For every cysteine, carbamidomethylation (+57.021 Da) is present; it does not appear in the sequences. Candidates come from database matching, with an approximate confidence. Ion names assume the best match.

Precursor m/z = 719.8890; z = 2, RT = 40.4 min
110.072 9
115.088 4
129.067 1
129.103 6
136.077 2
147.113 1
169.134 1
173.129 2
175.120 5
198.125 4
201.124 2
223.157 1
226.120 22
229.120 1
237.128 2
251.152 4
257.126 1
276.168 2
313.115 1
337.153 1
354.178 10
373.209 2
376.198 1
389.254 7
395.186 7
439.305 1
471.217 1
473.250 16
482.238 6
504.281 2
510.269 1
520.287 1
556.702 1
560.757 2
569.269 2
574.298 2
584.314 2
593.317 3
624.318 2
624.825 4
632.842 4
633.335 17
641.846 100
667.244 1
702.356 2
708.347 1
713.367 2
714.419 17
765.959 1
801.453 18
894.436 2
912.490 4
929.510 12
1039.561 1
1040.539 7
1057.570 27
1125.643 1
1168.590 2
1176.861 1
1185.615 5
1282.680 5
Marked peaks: 129.103 -> a2+ | 175.120 -> y1+ | 198.125 -> PQ-CO internal | 201.124 -> LD-CO internal | 226.120 -> PQ internal | 229.120 -> LD internal | 257.126 -> QQ internal | 276.168 -> y2+ | 354.178 -> PQQ internal | 389.254 -> y3+ | 482.238 -> PQQQ internal | 504.281 -> y4+ | 510.269 -> b5+ | 520.287 -> y9-H2O++ | 569.269 -> PQQQS internal | 584.314 -> y10-H2O++ | 593.317 -> y10++ | 632.842 -> y11-H2O++ | 633.335 -> y11-NH3++ | 641.846 -> y11++ | 714.419 -> y6+ | 801.453 -> y7+ | 912.490 -> y8-NH3+ | 929.510 -> y8+ | 1039.561 -> y9-H2O+ | 1040.539 -> y9-NH3+ | 1057.570 -> y9+ | 1282.680 -> y11+
Candidate: GVPQQQSPLDLTR [confident]
Elemental formula: C61H103N19O21 | Backbone bonds with an ion: 10 of 12 | Protein match: Tumor necrosis factor receptor superfamily member 3 (LTBR, P36941) | Position in protein: 317-329 | Protein's organism: Homo sapiens | Residues the ladder does not order: G1-V2, P8-L9

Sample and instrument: The sample was taken from Homo sapiens. Fragmentation method: HCD.